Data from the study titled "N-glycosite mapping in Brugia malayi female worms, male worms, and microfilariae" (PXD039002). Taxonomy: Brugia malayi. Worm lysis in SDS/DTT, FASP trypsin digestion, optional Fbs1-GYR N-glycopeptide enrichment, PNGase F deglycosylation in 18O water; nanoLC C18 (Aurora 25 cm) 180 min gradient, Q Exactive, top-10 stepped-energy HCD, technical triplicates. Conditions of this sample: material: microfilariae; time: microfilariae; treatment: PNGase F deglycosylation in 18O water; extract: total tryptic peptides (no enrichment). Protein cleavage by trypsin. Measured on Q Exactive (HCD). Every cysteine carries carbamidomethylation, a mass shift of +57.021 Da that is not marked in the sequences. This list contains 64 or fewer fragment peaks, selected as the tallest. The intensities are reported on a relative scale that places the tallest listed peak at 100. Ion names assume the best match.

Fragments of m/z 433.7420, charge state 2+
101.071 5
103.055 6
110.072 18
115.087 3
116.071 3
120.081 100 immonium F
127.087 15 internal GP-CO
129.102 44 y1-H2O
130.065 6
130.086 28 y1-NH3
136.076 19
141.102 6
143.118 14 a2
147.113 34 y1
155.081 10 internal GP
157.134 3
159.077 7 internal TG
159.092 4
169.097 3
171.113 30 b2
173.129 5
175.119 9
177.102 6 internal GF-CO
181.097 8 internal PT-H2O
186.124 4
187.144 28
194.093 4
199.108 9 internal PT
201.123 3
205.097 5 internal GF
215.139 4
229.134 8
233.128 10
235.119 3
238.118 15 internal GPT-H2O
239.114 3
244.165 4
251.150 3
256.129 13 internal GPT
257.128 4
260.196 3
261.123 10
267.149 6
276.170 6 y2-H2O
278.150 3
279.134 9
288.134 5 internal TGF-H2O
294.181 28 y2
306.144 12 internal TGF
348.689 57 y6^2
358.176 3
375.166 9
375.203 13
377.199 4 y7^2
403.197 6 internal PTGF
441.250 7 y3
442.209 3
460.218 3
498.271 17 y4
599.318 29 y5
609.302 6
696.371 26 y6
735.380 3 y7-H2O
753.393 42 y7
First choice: LGPTGFFK [0.99]
Elemental formula: C43H63N9O10
Calculated monoisotopic mass: 865.4698 Da
Matched intensity: 71%
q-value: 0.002
Order not fixed by the main ion series: none